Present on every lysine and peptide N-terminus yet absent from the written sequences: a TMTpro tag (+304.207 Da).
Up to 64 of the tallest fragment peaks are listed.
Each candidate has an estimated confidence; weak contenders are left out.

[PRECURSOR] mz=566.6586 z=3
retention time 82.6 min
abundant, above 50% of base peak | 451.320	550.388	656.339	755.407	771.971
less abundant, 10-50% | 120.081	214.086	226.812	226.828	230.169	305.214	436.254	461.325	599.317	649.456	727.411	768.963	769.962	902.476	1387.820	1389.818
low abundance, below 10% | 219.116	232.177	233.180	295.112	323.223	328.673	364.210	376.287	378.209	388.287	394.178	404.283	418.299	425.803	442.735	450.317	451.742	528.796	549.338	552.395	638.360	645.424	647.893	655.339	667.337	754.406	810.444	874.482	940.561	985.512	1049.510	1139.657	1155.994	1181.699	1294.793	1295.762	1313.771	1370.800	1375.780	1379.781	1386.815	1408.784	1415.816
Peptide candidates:
1) MYGVFM[+15.9949]VVK - 99%
Molecular formula: C67[13C]14H130N12[15N]4O18S2
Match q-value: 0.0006
Source protein: FecR protein domain-containing protein (Bd2642, Q6MJX4)
Protein's organism: Bdellovibrio bacteriovorus
Order not shown by the fragments: none
Ion assignments:
120.081: imm(F)
295.112: FM[+15.9949] internal
305.214: whole tag
394.178: VFM[+15.9949] internal
436.254: b1
451.320: y1
550.388: y2
599.317: b2
649.456: y3
656.339: b3
727.411: a4
755.407: b4
874.482: a5
902.476: b5
985.512: b6-CH4SO
1049.510: b6

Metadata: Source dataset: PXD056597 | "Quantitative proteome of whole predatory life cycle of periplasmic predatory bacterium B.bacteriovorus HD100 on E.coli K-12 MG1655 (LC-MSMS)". The sample material stems from Bdellovibrio bacteriovorus HD100. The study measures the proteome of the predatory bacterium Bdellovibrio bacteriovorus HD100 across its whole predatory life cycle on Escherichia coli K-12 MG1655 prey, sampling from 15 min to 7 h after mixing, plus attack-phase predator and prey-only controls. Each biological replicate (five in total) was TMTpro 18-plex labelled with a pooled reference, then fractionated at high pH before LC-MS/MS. The sample: strain: HD100 and K-12 MG1655; material: cell pellet; genotype: wild type; medium: Ca/HEPES buffer. Enzyme used for proteolysis: trypsin. Measured on Orbitrap Fusion Lumos.